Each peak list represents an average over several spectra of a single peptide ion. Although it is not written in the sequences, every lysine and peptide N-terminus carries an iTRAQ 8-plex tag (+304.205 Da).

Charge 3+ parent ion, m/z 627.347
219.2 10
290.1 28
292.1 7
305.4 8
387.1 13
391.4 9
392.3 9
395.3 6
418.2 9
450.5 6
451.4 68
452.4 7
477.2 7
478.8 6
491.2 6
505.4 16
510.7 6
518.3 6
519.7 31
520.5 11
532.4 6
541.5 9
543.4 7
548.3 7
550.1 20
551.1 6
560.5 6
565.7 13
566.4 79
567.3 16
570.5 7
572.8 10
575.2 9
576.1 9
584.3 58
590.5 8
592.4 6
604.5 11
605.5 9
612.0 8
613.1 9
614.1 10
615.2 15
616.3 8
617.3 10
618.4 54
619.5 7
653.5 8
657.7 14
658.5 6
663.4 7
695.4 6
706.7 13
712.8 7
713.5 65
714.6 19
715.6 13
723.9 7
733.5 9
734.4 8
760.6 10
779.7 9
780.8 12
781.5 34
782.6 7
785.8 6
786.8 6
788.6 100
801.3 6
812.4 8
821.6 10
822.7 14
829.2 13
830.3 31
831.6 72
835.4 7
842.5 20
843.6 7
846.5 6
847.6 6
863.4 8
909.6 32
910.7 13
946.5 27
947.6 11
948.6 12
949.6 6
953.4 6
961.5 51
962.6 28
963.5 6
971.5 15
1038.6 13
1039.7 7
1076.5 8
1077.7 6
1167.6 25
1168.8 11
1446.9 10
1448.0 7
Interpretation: SLLYQEEFDK
Posterior probability: 0.99
PTMs: only the fixed ones
Molecular formula: C72[13C]14H134N18[15N]2O26
Explained intensity: 41%
Source protein: Ferredoxin--NADP reductase, leaf isozyme 2, chloroplastic (LFNR2, Q8W493)
Location: 264-273
Species: Arabidopsis thaliana
Residues the ladder does not order: none
Assigned peaks: b(1) = 392.3, y(1) = 451.4, y(1) M+1 = 452.4, b(2) = 505.4, b(6) 2+ = 519.7, y(2)-H2O = 548.3, y(2) = 566.4, y(2) M+1 = 567.3, b(7) 2+ = 584.3, a(3) = 590.5, b(3) = 618.4, b(3) M+1 = 619.5, y(3)-H2O = 695.4, y(3) = 713.5, y(3) M+1 = 714.6, b(4) = 781.5, b(4) M+1 = 782.6, y(4) = 842.5, y(4) M+1 = 843.6, b(5) = 909.6, b(5) M+1 = 910.7, y(5) = 971.5, b(6) = 1038.6, b(6) M+1 = 1039.7, b(7) = 1167.6, b(7) M+1 = 1168.8

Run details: The sample material stems from Arabidopsis thaliana. Fragmentation used: CID. Fragments were measured at unit resolution, so match them within 0.5 m/z.